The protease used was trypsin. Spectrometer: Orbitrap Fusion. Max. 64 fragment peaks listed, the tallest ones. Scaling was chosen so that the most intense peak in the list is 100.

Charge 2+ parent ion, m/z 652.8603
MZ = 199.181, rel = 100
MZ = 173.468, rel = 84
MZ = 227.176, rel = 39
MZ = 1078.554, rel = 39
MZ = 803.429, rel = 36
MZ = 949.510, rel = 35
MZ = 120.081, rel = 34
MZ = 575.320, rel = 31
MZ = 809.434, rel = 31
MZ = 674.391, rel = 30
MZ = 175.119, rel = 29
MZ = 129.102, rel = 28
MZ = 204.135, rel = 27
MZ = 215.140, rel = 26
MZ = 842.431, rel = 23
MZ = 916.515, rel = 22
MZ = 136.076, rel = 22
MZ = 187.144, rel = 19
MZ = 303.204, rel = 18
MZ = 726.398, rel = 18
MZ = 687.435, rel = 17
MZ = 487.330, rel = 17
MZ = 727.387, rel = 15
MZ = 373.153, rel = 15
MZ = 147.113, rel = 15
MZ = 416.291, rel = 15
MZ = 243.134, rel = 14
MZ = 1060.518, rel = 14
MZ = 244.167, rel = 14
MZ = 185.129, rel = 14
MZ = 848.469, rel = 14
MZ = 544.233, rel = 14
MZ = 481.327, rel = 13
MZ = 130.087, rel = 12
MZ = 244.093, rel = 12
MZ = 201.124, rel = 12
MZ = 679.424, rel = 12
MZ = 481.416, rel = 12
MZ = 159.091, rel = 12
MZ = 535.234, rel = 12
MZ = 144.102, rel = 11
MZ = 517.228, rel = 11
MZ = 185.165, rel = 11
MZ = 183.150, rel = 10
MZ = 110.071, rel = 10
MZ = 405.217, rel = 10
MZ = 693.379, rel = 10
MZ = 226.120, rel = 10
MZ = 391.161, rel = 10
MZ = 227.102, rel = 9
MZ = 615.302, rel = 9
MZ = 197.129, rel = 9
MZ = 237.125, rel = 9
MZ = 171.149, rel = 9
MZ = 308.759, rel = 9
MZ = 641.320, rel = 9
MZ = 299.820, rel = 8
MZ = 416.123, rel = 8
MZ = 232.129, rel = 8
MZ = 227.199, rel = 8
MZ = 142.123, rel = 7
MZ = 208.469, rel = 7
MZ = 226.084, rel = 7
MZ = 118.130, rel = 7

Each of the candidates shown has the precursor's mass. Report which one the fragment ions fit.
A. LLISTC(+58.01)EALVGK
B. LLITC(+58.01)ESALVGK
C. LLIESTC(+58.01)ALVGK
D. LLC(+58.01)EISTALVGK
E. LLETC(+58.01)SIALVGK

Pick E, LLETC(+58.01)SIALVGK. Matched b and y ions stand at 7 for A, 7 for B, 7 for C, 8 for D and 10 for E.

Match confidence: 0.99
Peak labels:
- a2, 199.181
- b2, 227.176
- y10, 1078.554
- y9, 949.510
- y1-H2O, 129.102
- y2, 204.135
- y3, 303.204
- y7, 687.435
- y5, 487.330
- y1, 147.113
- y4, 416.291
- y10-H2O, 1060.518
- y8, 848.469
- y1-NH3, 130.087
Apparently also in the isolation window: ENFLEVGTLER [z=2] - y1 175.119, b2 244.093, b3 391.161, y5 575.320, y6 674.391, y7 803.429, y8 916.515